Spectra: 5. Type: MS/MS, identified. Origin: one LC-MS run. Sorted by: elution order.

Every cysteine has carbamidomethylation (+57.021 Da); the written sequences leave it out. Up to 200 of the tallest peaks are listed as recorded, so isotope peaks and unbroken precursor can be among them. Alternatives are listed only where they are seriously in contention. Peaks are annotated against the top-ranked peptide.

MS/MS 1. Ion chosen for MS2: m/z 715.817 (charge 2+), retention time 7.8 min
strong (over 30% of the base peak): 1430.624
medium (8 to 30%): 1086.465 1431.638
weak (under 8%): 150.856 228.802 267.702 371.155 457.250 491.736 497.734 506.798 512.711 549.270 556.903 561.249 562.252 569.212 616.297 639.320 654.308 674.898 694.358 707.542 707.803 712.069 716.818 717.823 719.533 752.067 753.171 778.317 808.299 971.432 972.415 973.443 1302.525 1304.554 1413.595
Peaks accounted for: 654.308 y5, 971.432 y8, 1086.465 y9, 1302.525 y11, 561.249 b5, 1430.624 precursor, 562.252 b5 iso1, 1431.638 precursor iso1
Leading candidate: KTDDTTDEYSQK, 90%
Bond coverage: 5 of 11
Protein match: chorismate mutase (SAMN05444388_11134, A0A1M5T990)

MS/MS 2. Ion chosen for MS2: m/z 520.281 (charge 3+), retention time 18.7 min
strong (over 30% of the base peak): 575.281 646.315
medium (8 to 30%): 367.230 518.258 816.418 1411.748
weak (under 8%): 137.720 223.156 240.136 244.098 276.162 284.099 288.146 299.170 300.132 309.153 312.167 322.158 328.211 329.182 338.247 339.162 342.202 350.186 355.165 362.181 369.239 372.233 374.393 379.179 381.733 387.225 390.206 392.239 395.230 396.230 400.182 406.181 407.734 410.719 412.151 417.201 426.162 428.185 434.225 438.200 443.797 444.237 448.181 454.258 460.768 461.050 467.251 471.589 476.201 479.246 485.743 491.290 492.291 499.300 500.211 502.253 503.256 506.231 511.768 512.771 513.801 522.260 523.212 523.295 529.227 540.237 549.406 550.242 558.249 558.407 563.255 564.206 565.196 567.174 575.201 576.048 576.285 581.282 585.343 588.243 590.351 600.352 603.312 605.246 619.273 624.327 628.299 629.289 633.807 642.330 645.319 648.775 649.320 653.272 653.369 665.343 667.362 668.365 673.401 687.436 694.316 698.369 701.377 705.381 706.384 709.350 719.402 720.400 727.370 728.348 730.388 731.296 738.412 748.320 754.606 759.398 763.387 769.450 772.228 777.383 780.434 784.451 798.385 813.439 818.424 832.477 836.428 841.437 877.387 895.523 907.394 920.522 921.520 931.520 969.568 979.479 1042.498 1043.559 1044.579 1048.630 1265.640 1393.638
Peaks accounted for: 491.290 y5, 590.351 y6, 719.402 y7, 832.477 y8, 642.330 y12(2+), 1411.748 y13, 701.377 y7-H2O, 407.734 y8-H2O(2+), 1265.640 y12-H2O, 633.807 y12-NH3(2+), 709.350 b6-H2O, 492.291 y5 iso1
Leading candidate: FKENAHIEVTATAK, 90%
Bond coverage: 6 of 13
Protein match: Protein translocase subunit SecA (secA, A0A1M5JL05)

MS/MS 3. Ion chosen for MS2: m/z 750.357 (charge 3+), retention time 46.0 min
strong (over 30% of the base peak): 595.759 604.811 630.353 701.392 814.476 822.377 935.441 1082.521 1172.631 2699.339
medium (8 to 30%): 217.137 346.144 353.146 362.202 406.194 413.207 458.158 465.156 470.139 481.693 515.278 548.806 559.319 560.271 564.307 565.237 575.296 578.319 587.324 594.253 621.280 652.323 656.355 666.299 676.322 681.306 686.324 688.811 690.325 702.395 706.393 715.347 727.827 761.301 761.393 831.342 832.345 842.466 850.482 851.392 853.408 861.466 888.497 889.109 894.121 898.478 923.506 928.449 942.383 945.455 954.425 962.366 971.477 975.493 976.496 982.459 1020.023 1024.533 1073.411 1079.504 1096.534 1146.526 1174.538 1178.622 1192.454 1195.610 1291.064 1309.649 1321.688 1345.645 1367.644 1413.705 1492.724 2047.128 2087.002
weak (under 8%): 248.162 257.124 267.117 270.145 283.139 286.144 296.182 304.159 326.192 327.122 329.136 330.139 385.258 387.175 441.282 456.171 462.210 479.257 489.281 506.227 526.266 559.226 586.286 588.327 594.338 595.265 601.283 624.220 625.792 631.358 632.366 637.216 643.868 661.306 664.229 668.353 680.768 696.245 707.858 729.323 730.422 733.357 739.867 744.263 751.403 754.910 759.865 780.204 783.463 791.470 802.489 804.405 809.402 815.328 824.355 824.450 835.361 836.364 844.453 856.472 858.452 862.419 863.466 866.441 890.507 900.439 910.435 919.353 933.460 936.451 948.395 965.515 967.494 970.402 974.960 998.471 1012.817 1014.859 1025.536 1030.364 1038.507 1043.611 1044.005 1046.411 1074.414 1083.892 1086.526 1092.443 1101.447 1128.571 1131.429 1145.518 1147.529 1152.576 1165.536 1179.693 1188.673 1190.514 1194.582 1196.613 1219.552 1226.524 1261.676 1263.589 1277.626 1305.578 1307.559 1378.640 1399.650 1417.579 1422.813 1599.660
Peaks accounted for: 559.319 y5, 630.353 y6, 701.392 y7, 814.476 y8, 853.408 y16(2+), 831.342 b8, 1190.514 b11, 1073.411 b10-H2O, 1417.579 b13-H2O, 631.358 y6 iso1, 702.395 y7 iso1, 832.345 b8 iso1, 1074.414 b10-H2O iso1
Leading candidate: ATNQEDTAMEVNMIAAAEIAR, 90%
Bond coverage: 7 of 20

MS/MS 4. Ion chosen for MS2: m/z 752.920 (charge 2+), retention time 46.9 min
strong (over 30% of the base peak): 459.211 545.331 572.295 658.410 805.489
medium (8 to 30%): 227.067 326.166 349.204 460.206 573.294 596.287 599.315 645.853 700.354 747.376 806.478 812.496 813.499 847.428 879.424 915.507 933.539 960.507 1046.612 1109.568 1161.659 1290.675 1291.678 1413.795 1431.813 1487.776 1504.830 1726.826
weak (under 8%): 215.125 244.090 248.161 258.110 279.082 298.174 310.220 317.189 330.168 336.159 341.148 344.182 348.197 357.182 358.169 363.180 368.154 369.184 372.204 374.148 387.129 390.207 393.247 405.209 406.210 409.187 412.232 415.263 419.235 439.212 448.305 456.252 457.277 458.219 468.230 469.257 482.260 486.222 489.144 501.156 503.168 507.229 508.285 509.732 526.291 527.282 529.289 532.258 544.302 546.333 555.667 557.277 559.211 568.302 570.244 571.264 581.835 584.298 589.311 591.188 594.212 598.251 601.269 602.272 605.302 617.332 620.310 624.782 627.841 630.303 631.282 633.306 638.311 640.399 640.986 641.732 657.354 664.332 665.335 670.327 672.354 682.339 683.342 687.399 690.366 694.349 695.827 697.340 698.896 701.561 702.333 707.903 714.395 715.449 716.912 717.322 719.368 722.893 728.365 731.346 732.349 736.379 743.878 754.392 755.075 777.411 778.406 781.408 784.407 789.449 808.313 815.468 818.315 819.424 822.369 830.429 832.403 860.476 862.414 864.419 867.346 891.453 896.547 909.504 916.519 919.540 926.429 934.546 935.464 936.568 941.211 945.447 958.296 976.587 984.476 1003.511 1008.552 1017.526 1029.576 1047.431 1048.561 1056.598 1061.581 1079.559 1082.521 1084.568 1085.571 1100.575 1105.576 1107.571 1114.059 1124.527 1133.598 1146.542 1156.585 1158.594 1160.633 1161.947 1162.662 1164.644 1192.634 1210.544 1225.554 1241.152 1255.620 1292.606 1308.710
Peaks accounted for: 248.161 y2, 349.204 y3, 545.331 y5, 658.410 y6, 805.489 y7, 933.539 y8, 1046.612 y9, 1161.659 y10, 645.853 y11(2+), 344.182 b3, 459.211 b4, 572.295 b5, 700.354 b6, 847.428 b7, 960.507 b8, 640.399 y6-H2O, 326.166 b3-H2O, 682.339 b6-H2O, 544.302 a5, 672.354 a6, 819.424 a7, 1504.830 precursor, 486.222 int(EDLQ), 546.333 y5 iso1, 573.294 b5 iso1, 683.342 b6-H2O iso1, 934.546 y8 iso1, 1162.662 y10 iso1
Leading candidate: TLEDLQFLPVTTK, 99%
Bond coverage: 9 of 12
Protein match: Phenylacetate-CoA ligase (SAMN05444388_101872, A0A1M5HI65)

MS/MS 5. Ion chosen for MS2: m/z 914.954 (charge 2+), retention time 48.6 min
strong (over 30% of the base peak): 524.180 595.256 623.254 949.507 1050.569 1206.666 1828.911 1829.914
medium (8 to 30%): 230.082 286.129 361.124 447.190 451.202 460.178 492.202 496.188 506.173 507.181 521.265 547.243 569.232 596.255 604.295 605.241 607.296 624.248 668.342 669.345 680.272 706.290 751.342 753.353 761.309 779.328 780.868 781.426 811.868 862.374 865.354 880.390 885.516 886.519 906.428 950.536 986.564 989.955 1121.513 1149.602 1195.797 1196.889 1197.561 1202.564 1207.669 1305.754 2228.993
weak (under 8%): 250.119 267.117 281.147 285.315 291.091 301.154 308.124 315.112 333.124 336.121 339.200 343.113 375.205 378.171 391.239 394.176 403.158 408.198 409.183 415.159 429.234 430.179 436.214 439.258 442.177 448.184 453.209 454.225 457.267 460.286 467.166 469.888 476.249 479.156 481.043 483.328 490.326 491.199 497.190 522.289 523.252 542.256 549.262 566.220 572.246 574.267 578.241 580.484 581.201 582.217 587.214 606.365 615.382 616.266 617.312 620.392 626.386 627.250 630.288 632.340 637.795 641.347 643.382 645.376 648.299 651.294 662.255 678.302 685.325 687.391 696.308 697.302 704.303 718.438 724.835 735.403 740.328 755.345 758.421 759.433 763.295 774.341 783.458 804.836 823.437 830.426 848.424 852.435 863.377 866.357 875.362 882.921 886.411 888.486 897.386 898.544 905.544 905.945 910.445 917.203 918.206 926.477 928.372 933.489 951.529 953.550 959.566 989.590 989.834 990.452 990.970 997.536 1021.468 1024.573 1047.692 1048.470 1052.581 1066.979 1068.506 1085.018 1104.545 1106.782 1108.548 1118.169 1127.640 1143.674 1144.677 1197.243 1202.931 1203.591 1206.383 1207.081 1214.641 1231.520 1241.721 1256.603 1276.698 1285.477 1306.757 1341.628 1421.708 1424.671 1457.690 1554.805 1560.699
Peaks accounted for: 408.198 y3, 521.265 y4, 668.342 y5, 781.426 y6, 949.507 y8, 1050.569 y9, 1206.666 y11, 361.124 b4, 524.180 b5, 623.254 b6, 680.272 b7, 779.328 b8, 880.390 b9, 1048.470 b11, 1421.708 b14, 885.516 y8-CH4SO, 986.564 y9-CH4SO, 1241.721 y12-CH4SO, 343.113 b4-H2O, 506.173 b5-H2O, 605.241 b6-H2O, 662.255 b7-H2O, 862.374 b9-H2O, 333.124 a4, 496.188 a5, 595.256 a6, 751.342 a8, 905.945 precursor-H2O(2+), 906.428 precursor-NH3(2+), 375.205 int(FIN), 394.176 int(MYV), 451.202 int(GMYV), 497.190 a5 iso1, 507.181 b5-H2O iso1, 596.255 a6 iso1, 669.345 y5 iso1, 863.377 b9-H2O iso1, 886.519 y8-CH4SO iso1, 1207.669 y11 iso1
Leading candidate: GDGMYVGVTPALFINM(+15.99)K, 99%
Bond coverage: 10 of 16
Protein match: Outer membrane protein beta-barrel domain-containing protein (SAMN05444388_101417, O30488)

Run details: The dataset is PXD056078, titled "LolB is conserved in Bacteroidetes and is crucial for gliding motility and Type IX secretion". The analysed material came from Flavobacterium johnsoniae. The protease here was trypsin. The measurements were made on timsTOF Pro.